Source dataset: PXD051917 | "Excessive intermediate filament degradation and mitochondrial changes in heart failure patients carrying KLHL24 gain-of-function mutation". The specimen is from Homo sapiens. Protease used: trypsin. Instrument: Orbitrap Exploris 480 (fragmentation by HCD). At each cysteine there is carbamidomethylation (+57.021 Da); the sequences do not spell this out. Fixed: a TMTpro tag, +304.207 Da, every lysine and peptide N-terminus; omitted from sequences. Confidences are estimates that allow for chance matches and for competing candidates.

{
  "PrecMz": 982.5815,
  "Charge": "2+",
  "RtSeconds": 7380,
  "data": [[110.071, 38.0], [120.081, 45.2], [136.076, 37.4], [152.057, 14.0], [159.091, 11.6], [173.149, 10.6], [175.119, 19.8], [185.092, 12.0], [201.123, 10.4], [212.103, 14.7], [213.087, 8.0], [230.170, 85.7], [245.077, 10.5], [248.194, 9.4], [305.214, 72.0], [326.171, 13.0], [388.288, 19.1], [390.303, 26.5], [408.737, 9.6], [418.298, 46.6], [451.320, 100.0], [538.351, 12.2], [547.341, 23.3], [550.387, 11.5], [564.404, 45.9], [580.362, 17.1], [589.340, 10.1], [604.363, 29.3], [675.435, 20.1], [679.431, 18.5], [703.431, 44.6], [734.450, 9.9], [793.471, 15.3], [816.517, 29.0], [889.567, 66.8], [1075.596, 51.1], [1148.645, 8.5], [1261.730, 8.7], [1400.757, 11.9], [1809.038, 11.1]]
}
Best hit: IEGVLSGDPLDLK
How sure: high
Elemental formula: C76[13C]14H152N16[15N]4O27
Theoretical neutral mass: 1963.1487 Da
Matched intensity: 61%
Cleavages seen: 9 of 12
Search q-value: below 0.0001
Protein: Polyamine-transporting ATPase 13A3 (ATP13A3, Q9H7F0)
Residues: 551-563
Residues whose order the peaks leave open: S6-D8, P9-L10
Peaks accounted for: internal DP-CO at 185.092, internal LS at 201.123, internal DP at 213.087, whole tag at 305.214, internal DPL at 326.171, a1 at 390.303, b1 at 418.298, y1 at 451.320, b2 at 547.341, y2 at 564.404, b3 at 604.363, a4 at 675.435, y3 at 679.431, b4 at 703.431, b5 at 816.517, y5 at 889.567, b8 at 1075.596, y8 at 1148.645, y9 at 1261.730, b11 at 1400.757